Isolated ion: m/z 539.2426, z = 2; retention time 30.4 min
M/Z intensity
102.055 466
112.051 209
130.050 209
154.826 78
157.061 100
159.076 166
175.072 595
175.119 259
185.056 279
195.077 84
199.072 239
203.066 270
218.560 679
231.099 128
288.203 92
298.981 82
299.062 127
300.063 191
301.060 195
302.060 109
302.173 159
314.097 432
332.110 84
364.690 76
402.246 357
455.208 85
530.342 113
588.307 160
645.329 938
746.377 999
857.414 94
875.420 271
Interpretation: DSETGE[+57.0215]NIR (confidence 90%)
PTMs: carbamidomethylation on E6
Formula: C41H68N14O20
Calculated monoisotopic mass: 1076.4734 Da
Precursor error: -2.6 ppm
Explained intensity: 68%
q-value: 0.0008
Species: Homo sapiens
Residues the ladder does not order: D1-S2
Ion assignments: y(1) +R 175.119, y(2) +I 288.203, y(3) +N 402.246, y(4) +E[+57.0215] 588.307, y(5) +G 645.329, y(6) +T 746.377, y(7) +E 875.420, b(2) +DS 203.066, b(3) +E 332.110, y(6)-H2O^2+ 364.690, y(7)-H2O 857.414, b(2)-H2O 185.056, b(3)-H2O 314.097, a(2) 175.072, int(TG) 159.076, int(ET) 231.099, imm E 102.055

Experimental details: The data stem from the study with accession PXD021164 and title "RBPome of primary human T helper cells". The sample was sourced from Homo sapiens. Recorded for this sample: material: CD4+ T helper cells (TH0 culture); treatment: no UV crosslinking; extract: oligo-dT RNA interactome capture eluate, RNase treated. Digest: trypsin. Acquisition: HCD on Q Exactive HF.